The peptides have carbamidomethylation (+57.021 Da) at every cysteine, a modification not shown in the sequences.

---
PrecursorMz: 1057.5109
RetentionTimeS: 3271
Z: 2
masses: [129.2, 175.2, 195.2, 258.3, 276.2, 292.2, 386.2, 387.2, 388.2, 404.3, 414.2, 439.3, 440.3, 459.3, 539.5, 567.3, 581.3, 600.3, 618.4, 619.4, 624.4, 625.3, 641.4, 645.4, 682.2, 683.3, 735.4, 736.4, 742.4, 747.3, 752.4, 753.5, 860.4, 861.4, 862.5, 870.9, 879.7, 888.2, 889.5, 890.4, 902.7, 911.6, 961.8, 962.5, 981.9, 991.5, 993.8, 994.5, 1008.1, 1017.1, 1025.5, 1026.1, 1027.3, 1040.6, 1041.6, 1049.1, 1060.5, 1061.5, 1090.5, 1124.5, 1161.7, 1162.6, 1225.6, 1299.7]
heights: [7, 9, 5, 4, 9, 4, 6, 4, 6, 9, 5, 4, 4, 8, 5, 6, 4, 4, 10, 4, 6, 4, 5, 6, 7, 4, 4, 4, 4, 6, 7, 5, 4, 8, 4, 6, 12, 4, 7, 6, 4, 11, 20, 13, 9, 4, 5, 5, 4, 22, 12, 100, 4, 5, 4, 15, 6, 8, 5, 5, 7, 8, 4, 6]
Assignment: KFQYGQHTVTLETGMM(+15.99)AR (75%) or KFQYGQHTVTLETGM(+15.99)MAR (25%)
Assignments for the leading candidate: 175.2 is y1, 258.3 is b2-H2O, 276.2 is b2, 386.2 is b3-H2O, 404.3 is b3, 539.5 is a4, 567.3 is b4, 581.3 is y5, 624.4 is b5, 735.4 is b6-NH3, 752.4 is b6, 861.4 is a7 or b15²⁺, 889.5 is b7, 962.5 is a8, 1025.5 is y9, 1162.6 is a10, 1225.6 is y11

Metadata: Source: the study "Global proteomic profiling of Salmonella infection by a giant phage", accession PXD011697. Recorded for this sample: organism: Salmonella enterica serovar Typhimurium; material: cells; medium: M9CA medium with glucose. The proteins underwent trypsin digestion. MS instrument: Orbitrap Fusion Lumos. Low-resolution MS/MS; allow 0.5 m/z on fragment masses.